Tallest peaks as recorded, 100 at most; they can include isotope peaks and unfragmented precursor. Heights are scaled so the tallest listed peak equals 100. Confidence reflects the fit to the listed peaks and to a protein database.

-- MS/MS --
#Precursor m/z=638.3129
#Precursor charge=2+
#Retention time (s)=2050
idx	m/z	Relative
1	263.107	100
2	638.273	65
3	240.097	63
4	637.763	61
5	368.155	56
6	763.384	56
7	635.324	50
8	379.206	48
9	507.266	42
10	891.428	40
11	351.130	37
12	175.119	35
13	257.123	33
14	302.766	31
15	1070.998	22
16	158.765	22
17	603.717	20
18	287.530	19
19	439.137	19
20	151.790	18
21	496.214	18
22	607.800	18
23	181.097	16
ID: QQQQQQQGFR
Probability correct: 0.99
Alternative assignments: -
PTMs: none | Monoisotopic mass: 1274.6116 Da | Observed mass: 1274.611 Da | Order taken from the database: G8-F9
Peak annotations:
175.119	y(1)
379.206	y(3)
507.266	y(4)
635.324	y(5)
763.384	y(6)
257.123	b(2)
240.097	b(2)-NH3
368.155	b(3)-NH3
496.214	b(4)-NH3

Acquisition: Organism: Chlamydomonas reinhardtii. Experimental condition: material: cells; extract: N-terminal peptides enriched by strong cation exchange; mix: wild type (light label) and metacaspase mutant (heavy label). Protein cleavage by trypsin. Which instrument and fragmentation? Q Exactive HF and HCD.